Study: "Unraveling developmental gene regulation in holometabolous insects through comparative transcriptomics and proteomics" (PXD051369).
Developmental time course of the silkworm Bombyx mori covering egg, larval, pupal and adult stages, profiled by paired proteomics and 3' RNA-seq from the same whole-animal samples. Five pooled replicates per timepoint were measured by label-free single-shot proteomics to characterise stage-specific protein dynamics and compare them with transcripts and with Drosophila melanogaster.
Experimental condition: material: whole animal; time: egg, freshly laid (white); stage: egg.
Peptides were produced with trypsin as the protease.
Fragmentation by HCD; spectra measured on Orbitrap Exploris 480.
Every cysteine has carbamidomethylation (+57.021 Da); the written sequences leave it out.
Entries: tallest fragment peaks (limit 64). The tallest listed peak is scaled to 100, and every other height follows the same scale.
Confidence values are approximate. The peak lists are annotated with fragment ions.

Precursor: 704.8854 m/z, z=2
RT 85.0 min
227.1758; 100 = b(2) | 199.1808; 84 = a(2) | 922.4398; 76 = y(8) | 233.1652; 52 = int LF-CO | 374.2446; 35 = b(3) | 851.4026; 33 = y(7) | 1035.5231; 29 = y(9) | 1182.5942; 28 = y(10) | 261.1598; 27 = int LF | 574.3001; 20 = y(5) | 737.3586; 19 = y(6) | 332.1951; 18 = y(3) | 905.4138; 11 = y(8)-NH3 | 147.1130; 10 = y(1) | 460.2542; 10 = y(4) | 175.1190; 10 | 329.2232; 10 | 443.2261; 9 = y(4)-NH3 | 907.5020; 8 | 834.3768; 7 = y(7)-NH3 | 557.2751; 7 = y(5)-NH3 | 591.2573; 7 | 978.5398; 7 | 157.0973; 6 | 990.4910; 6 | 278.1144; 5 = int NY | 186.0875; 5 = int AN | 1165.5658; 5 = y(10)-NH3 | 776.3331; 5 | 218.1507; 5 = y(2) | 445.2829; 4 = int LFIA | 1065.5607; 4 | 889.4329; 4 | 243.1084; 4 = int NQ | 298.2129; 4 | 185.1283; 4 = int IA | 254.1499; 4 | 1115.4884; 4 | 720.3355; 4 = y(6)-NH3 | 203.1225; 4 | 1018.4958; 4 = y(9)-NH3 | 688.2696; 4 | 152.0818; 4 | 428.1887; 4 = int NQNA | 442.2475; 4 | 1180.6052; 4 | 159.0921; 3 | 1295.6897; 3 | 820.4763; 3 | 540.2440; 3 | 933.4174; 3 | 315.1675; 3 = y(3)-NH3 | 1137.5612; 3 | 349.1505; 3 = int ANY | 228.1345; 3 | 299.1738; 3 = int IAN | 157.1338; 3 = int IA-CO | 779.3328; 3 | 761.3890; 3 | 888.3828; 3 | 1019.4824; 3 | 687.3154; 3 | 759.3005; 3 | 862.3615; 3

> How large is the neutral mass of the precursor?
Using (m/z − 1.00728) × 2, the mass is 1407.756 Da.

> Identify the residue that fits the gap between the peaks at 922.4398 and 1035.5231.
With a residue mass of 113.0841, leucine or isoleucine (L/I) matches the gap of 113.0833.

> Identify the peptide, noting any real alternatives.
ILFIANYNQNAK [99%]

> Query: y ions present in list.
y1, y2, y3, y4, y5, y6, y7, y8, y9 and y10.